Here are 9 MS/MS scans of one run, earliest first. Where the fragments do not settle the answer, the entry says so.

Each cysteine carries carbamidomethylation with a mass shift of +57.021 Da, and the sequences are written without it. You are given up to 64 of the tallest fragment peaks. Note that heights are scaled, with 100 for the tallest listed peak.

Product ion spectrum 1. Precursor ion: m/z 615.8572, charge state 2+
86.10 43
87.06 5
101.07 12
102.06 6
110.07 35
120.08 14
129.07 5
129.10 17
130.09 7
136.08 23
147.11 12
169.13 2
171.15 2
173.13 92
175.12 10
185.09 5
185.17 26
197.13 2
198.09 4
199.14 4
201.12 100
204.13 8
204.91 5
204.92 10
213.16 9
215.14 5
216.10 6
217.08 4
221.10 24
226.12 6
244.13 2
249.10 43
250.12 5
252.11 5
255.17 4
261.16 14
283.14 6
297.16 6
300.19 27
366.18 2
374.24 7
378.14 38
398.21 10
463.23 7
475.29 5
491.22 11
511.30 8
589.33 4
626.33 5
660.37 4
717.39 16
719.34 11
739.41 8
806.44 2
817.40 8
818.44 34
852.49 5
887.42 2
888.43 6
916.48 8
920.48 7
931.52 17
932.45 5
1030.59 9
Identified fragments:
  86.10 imm. L/I
  87.06 imm. N
  101.07 internal-GA-CO
  129.07 internal-GA
  129.10 y1-H2O
  130.09 y1-NH3
  147.11 y1
  171.15 internal-VV-CO
  173.13 a2
  185.17 internal-VI-CO
  197.13 internal-IT-H2O
  198.09 internal-NT-H2O
  199.14 internal-VV
  201.12 b2
  204.13 y2
  213.16 internal-VI
  215.14 internal-IT
  216.10 internal-NT
  300.19 b3
  374.24 y4
  475.29 y5
  589.33 y6
  660.37 y7
  717.39 y8
  818.44 y9
  931.52 y10
  1030.59 y11
Peptide: TVVITGANTGIGK
Estimated probability: 98%
Close rivals: -
PTMs: none
Bonds covered: 10 of 12
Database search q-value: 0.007

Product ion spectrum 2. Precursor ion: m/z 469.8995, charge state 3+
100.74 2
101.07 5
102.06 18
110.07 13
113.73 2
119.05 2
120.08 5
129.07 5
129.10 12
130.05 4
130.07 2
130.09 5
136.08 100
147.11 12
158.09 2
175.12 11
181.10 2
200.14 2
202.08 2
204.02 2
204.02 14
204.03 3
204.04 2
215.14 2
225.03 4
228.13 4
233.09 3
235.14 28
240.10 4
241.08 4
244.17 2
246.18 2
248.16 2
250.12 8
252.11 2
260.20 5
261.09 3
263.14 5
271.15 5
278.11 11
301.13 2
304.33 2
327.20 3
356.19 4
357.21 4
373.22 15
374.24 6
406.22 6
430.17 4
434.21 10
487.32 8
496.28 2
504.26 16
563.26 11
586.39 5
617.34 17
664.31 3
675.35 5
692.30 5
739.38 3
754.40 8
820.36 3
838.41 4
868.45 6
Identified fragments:
  110.07 imm. H
  136.08 imm. Y
  158.09 y1-NH3
  175.12 y1
  235.14 a2
  250.12 internal-NY-CO
  252.11 internal-NH
  263.14 b2
  278.11 internal-NY
  356.19 y3-NH3
  373.22 y3
  504.26 y4
  617.34 y5
  754.40 y6
  868.45 y7
Peptide: YVNYNHIMPTR
Estimated probability: 98%
Close rivals: -
PTMs: none
Bonds covered: 7 of 10
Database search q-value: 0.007
Probable second peptide in the scan: RNYEEQVINLK/3 at m/z 469.25, with y1 147.11, y2 260.20, b2 271.15, y3 374.24, b3 434.21, y4 487.32, b4 563.26, y5 586.39, b5 692.30, b6 820.36

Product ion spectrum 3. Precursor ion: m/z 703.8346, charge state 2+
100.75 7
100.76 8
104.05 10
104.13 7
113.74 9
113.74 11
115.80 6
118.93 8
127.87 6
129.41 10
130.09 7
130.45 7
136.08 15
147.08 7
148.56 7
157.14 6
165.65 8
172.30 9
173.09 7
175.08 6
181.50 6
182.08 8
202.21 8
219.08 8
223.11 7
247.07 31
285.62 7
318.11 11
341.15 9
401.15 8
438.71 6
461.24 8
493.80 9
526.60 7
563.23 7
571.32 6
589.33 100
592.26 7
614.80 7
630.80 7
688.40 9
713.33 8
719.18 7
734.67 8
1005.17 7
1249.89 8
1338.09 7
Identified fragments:
  104.05 imm. M
  130.09 y1-NH3
  219.08 a2
  247.07 b2
  318.11 b3
  401.15 b4-H2O
  571.32 y5-H2O
  589.33 y5
  688.40 y6
Peptide: MDATANDVPPTFK
Estimated probability: 90%
Close rivals: -
PTMs: none
Bonds covered: 4 of 12
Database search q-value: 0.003

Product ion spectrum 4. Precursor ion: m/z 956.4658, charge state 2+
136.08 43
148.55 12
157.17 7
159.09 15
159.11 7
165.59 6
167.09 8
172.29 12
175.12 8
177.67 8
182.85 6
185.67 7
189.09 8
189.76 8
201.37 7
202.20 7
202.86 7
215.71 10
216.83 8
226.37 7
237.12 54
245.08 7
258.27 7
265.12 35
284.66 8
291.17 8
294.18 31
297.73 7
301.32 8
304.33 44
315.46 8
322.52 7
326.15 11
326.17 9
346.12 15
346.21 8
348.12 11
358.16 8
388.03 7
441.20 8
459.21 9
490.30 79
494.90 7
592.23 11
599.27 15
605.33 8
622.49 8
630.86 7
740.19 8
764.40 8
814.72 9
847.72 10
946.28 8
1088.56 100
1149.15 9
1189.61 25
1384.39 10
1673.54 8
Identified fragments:
  136.08 imm. Y
  237.12 a2
  245.08 internal-DE
  265.12 b2
  294.18 y2
  326.17 internal-PID
  346.12 internal-TDE
  358.16 internal-DEL
  459.21 internal-TDEL
  490.30 y4
  592.23 b5-H2O
  599.27 internal-PIDSAD
  605.33 y5
  1088.56 y10
  1189.61 y11
Peptide: TYTDELTPIDSADPVFK
Estimated probability: 90%
Close rivals: -
PTMs: none
Bonds covered: 6 of 16
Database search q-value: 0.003

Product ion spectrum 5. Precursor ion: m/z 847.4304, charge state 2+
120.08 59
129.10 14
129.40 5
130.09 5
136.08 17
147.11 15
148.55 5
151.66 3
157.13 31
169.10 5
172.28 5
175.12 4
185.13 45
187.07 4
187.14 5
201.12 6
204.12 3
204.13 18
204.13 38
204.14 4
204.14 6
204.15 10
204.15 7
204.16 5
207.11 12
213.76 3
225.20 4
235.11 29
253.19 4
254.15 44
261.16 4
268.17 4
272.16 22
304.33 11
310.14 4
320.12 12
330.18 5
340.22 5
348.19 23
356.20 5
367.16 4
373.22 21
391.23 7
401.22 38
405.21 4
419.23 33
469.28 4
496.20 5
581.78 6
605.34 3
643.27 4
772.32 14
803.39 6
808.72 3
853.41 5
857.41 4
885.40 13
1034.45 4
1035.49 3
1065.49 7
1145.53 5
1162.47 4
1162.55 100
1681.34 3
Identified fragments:
  120.08 imm. F
  129.10 y1-H2O
  130.09 y1-NH3
  147.11 y1
  157.13 a2
  185.13 b2
  187.07 internal-GE
  201.12 internal-IS
  207.11 internal-SF-CO
  235.11 internal-SF
  254.15 b3-H2O
  261.16 internal-FI
  272.16 b3
  310.14 internal-PPD
  330.18 internal-ISF-H2O
  348.19 internal-ISF
  367.16 internal-PPDG
  391.23 y3
  401.22 b4-H2O
  419.23 b4
  496.20 internal-PPDGE
  581.78 y10(2+)
  643.27 internal-PPDGEF
  853.41 y7
  1065.49 y9
  1162.55 y10
Peptide: AISFIPPDGEFELMK
Estimated probability: 95%
Close rivals: -
PTMs: none
Bonds covered: 8 of 14
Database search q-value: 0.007

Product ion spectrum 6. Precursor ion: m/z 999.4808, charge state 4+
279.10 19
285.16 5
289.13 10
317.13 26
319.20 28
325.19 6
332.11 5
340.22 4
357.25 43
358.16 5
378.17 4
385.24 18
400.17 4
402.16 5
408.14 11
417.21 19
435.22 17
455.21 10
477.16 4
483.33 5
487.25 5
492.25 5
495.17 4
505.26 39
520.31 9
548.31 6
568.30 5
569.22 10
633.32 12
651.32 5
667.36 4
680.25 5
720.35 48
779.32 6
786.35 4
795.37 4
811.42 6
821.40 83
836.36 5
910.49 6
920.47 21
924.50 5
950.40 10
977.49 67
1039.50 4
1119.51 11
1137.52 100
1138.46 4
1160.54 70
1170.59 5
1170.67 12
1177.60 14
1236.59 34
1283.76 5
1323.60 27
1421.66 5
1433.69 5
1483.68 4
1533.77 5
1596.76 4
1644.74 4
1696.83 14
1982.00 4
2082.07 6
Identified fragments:
  279.10 internal-YD
  285.16 internal-GQV
  317.13 internal-VCG
  319.20 y3
  332.11 internal-DES
  357.25 a4
  358.16 internal-IDE
  378.17 internal-VYD
  385.24 b4
  402.16 internal-ESGQ
  408.14 internal-YDE
  435.22 internal-SAIY
  455.21 internal-PIDE
  487.25 y5-H2O
  495.17 internal-YDES
  505.26 y5
  520.31 a5
  548.31 b5
  568.30 internal-PIDEI
  633.32 y6
  667.36 internal-PIDEIV
  720.35 y7
  821.40 y8
  920.47 y9
  977.49 y10
  1039.50 b10-H2O
  1119.51 y11-H2O
  1137.52 y11
  1170.59 b11
  1236.59 y12
  1421.66 y14
Peptide: LSAIYGGTYMLDKPIDEIVYDESGQVCGVTSQGETAK
Estimated probability: 90%
Close rivals: -
PTMs: only the fixed ones
Bonds covered: 13 of 36
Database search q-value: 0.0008

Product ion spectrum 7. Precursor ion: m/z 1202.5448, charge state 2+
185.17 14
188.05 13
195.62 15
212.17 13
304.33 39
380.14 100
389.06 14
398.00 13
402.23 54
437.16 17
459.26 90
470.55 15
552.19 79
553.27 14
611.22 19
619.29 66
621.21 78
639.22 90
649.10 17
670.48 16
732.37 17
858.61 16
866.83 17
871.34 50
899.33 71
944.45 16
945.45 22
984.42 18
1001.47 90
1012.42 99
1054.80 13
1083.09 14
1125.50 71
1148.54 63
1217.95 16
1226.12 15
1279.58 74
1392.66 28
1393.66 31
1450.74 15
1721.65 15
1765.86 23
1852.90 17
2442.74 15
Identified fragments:
  380.14 b3
  402.23 y4
  437.16 b4
  459.26 y5
  552.19 b5
  611.22 a6
  619.29 y6
  621.21 b6-H2O
  639.22 b6
  732.37 y7
  871.34 a8
  899.33 b8
  944.45 y9
  984.42 a9
  1001.47 y10
  1012.42 b9
  1125.50 b10
  1148.54 y11
  1279.58 y12
  1392.66 y13
  1393.66 y13 iso1
  1765.86 y16
  1852.90 y17
Peptide: [-17.0265]-QMHGDSPYLIMFGPDICGPGTK
Estimated probability: 99%
Close rivals: -
PTMs: cyclisation to pyroglutamate on the N-terminus
Bonds covered: 14 of 21
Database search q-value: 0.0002

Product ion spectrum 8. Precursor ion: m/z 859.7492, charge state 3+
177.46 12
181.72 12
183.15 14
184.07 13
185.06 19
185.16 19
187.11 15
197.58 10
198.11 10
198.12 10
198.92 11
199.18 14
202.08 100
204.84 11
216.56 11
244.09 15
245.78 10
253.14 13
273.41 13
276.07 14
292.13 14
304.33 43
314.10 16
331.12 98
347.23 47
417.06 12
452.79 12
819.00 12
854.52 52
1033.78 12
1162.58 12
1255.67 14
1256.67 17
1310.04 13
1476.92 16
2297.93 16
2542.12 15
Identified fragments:
  184.07 b2-H2O
  185.06 b2-NH3
  202.08 b2
  314.10 b3-NH3
  331.12 b3
  347.23 y3
  1255.67 y10
  1256.67 y10 iso1
Peptide: SNEYQLIDCAQYFLDRVDTVK
Estimated probability: 60%
Close rivals: something else (40%)

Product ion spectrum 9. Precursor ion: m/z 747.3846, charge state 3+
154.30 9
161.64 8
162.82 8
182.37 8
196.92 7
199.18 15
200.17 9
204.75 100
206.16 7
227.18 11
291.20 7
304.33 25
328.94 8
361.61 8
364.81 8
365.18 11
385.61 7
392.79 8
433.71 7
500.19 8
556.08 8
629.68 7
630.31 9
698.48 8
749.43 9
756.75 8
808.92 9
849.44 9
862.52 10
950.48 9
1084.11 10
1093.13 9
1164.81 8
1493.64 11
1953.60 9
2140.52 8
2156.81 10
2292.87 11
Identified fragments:
  199.18 a2
  227.18 b2
  365.18 y3
  849.44 y7
  950.48 y8
Peptide: IIQGDGISYETLTEILESMK
Estimated probability: 60%
Close rivals: something else (40%)

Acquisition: Proteins were digested with trypsin. Source instrument: Q Exactive.